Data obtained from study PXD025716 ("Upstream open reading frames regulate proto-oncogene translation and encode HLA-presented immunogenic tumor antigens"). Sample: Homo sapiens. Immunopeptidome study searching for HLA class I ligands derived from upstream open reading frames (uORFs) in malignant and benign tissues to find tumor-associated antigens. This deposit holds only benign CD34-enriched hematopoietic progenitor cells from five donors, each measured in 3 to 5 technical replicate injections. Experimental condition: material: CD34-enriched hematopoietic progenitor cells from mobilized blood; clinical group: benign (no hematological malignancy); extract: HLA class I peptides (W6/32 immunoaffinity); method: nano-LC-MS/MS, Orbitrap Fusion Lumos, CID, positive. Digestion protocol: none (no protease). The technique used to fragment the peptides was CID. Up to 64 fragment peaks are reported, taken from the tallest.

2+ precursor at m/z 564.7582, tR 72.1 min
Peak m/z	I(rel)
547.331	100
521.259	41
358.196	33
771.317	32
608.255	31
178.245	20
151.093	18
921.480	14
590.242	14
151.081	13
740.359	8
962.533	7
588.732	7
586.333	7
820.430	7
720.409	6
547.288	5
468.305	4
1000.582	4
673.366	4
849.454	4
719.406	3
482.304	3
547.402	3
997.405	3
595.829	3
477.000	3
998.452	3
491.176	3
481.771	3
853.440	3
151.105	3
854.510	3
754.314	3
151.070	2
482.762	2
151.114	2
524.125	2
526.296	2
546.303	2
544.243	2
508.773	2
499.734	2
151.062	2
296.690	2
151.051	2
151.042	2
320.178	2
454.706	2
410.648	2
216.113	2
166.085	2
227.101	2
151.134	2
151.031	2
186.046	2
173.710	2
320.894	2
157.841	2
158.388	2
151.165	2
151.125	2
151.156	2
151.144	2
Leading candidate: EYTDVYPEI
Confidence: good, 90%
Not ruled out: none
Mods: none; Calculated monoisotopic mass: 1127.5023 Da; Error: -0.4 ppm; Explained intensity: 33%; Measured neutral mass: 1127.502 Da
What each peak is: y3 at 358.196; y4 at 521.259; b5 at 608.255; b6 at 771.317; b8 at 997.405; b4-H2O at 491.176; b5-H2O at 590.242